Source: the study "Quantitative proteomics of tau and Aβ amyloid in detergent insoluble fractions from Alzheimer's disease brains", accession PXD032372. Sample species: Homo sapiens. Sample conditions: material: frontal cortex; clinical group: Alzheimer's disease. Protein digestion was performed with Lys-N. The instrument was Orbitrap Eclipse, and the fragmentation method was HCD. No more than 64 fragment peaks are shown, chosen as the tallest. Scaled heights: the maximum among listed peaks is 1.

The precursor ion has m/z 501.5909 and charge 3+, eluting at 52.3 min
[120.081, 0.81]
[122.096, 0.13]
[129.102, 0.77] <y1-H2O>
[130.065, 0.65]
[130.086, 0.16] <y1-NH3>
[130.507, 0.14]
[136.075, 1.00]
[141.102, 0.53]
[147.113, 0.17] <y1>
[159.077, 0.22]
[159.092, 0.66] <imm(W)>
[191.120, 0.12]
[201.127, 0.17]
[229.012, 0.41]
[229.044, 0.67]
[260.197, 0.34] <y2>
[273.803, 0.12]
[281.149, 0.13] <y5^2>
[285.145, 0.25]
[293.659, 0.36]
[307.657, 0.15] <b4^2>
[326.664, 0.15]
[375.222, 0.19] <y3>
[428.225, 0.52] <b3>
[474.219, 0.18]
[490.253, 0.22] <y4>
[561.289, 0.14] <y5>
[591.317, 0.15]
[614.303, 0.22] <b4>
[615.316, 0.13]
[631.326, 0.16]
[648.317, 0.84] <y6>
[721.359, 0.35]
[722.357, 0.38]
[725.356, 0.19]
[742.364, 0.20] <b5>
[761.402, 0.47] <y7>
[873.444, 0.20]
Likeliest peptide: (+57.02)-KNQWQLSADDLK
ID confidence: 65%
Runners-up: K(+57.02)NQWQLSADDLK, probability 5%
The fragments leave the site open.